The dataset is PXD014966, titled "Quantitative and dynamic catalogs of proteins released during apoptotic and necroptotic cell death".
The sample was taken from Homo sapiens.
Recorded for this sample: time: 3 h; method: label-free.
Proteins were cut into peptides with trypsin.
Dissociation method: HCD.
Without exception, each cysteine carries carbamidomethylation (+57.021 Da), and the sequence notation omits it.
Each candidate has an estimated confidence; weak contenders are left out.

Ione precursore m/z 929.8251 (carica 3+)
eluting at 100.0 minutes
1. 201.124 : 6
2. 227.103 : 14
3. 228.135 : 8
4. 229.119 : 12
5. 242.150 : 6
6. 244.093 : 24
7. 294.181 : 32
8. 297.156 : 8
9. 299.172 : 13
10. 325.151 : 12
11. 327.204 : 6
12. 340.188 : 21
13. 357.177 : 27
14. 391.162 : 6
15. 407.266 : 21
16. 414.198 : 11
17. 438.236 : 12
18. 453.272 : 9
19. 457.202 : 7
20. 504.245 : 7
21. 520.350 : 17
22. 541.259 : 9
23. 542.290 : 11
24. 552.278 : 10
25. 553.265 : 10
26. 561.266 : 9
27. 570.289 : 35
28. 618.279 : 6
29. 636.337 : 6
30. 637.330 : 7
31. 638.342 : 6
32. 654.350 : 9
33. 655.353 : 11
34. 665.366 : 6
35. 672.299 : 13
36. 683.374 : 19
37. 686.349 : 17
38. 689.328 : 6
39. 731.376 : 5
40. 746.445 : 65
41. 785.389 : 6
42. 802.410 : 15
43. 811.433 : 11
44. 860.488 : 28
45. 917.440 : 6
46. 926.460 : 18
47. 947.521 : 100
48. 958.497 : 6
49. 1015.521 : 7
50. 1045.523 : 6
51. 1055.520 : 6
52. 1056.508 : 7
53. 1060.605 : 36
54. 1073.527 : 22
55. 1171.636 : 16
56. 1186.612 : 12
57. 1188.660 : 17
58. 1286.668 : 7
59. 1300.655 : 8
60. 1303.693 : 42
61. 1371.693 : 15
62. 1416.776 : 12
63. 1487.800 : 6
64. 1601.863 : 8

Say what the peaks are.
a2 = 201.124 | int. PE = 227.103 | int. IN = 228.135 | b2 = 229.119 | int. IQ = 242.150 | int. DQ = 244.093 | y2 = 294.181 | int. INA = 299.172 | int. GGVI = 327.204 | int. PEL = 340.188 | b3 = 357.177 | int. QDF = 391.162 | y3 = 407.266 | b4 = 414.198 | int. PELL = 453.272 | int. IQDF = 504.245 | y4 = 520.350 | a6 = 542.290 | b6-18 = 552.278 | b6-17 = 553.265 | b6 = 570.289 | b7-18 = 665.366 | b7 = 683.374 | y6 = 746.445 | b8 = 811.433 | y7 = 860.488 | b9 = 926.460 | y8 = 947.521 | b10-18 = 1055.520 | b10-17 = 1056.508 | y9 = 1060.605 | b10 = 1073.527 | y10-17 = 1171.636 | b11 = 1186.612 | y10 = 1188.660 | y11-17 = 1286.668 | b12 = 1300.655 | y11 = 1303.693 | b13 = 1371.693 | y12 = 1416.776 | y13 = 1487.800 | y14 = 1601.863

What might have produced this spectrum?
LDQGGVIQDFINALDQLSNPELLFK [secure, 99%]

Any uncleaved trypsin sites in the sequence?
Missed cleavages: none.

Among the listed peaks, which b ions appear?
b2, b3, b4, b6, b7, b8, b9, b10, b11, b12 and b13.